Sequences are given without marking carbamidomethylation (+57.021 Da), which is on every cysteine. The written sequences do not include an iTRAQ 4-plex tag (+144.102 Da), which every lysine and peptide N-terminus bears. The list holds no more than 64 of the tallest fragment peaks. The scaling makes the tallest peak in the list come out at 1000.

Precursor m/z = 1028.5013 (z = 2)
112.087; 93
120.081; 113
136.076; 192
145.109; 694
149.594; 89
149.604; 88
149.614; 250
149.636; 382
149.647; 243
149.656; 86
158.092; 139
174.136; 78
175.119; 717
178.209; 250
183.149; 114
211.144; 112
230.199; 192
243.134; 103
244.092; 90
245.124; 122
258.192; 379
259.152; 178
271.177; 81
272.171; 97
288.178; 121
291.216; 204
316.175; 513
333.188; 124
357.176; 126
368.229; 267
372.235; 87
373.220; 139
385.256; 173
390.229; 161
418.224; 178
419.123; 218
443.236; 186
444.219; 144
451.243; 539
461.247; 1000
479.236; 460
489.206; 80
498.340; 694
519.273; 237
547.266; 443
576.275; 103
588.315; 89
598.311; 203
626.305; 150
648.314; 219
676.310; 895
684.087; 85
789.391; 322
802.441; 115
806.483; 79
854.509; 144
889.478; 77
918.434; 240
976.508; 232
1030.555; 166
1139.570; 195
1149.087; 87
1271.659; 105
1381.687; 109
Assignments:
mz,ion
175.119,y1+
385.256,y3+
498.340,y4+
854.509,y8+
789.391,y14++
259.152,b2+
316.175,b3+
479.236,b4+
626.305,b5+
158.092,y1-NH3+
271.177,y2-NH3+
368.229,y3-NH3+
174.136,a1+
288.178,a3+
451.243,a4+
598.311,a5+
244.092,int. GAD
357.176,int. LGAD
112.087,imm(R-NH3)
120.081,imm(F)
136.076,imm(Y)
145.109,intact tag
Best candidate: GGGYFCSEAELGADLPLR
Confidence in the match: fairly high, 90%
Modified residues: only the fixed ones; Calculated monoisotopic mass: 2054.9853 Da; Precursor error: +1.3 ppm; Share of listed intensity explained: 42%; Bonds covered: 8 of 17; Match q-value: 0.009; Protein: Spermatogenesis-associated protein 20 (Spata20, Q80YT5); Location: 620-637; Protein's organism: Mus musculus; Measured neutral mass: 2054.988 Da; Order not fixed by the main ion series: G1-G2, C6-E10, L11-D14, P16-L17

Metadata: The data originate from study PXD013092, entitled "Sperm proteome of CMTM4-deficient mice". Species of origin: Mus musculus. The sample: material: sperm; itraq mix: Cmtm4 knockout and wild type. The digestion used trypsin. Tandem mass spectra were obtained on Q Exactive.